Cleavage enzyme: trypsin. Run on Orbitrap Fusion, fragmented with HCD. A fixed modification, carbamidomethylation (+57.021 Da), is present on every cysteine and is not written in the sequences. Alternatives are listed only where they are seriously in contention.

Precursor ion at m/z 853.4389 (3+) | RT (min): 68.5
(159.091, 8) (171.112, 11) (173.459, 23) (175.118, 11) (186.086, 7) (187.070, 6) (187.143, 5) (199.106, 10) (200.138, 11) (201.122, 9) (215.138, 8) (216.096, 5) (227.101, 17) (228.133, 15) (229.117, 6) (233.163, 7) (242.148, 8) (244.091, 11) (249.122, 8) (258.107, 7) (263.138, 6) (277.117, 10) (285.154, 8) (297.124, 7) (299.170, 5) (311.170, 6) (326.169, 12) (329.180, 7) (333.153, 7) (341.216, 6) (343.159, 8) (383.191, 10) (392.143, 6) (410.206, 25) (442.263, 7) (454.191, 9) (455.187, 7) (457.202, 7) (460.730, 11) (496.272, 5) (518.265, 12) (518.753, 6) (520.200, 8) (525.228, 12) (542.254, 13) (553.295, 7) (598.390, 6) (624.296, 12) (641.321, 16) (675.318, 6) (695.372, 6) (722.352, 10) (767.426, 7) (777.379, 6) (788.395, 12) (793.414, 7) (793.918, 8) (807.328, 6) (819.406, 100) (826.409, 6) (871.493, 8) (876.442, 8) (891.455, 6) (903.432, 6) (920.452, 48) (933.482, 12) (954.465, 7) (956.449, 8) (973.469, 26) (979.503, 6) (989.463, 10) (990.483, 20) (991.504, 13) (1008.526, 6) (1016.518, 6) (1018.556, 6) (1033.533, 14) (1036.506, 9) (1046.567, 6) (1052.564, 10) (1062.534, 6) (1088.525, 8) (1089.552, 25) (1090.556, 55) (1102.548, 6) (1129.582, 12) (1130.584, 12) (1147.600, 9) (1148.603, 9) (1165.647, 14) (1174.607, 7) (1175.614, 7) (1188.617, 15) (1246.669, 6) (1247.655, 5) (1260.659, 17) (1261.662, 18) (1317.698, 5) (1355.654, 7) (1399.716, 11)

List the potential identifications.
VAADNAVFGQPEVGLGITPGFGGTQR
Posterior probability: 99%

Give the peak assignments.
171.11: b2 | 175.12: y1 | 186.09: internal NA | 187.07: internal AD | 187.14: internal IT-CO | 199.11: internal TP | 201.12: internal EV-CO | 215.14: internal IT | 216.10: internal GGT | 227.10: internal PE | 228.13: internal GLG | 229.12: internal EV | 242.15: b3 | 258.11: internal AAD | 285.15: internal NAV | 326.17: internal PEV | 333.15: internal FGQ | 341.22: internal GLGI | 383.19: internal PEVG | 410.21: y8^2 | 454.19: b5-NH3 | 460.73: y9^2 | 496.27: internal PEVGL | 518.27: y5 | 525.23: b6-NH3 | 542.25: b6 | 553.30: internal PEVGLG | 624.30: b7-NH3 | 641.32: b7 | 722.35: y7 | 788.40: b8 | 793.41: y16^2 | 793.92: y16^2 iso1 | 819.41: y8 | 903.43: y9-NH3 | 920.45: y9 | 956.45: b10-NH3 | 973.47: b10 | 1016.52: y10-NH3 | 1033.53: y10 | 1090.56: y11 | 1260.66: y13 | 1261.66: y13 iso1 | 1355.65: b14

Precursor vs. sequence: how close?
m/z calculated: 853.4381. Resulting error: +0.9 ppm.

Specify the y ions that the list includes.
y1, y5, y7, y8, y9, y10, y11, y13 and y16.

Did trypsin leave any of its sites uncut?
Missed sites: 0.

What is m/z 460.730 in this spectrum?
Peak at m/z 460.730, assigned y9^2: the last 9 residues (TPGFGGTQR), charge 2+.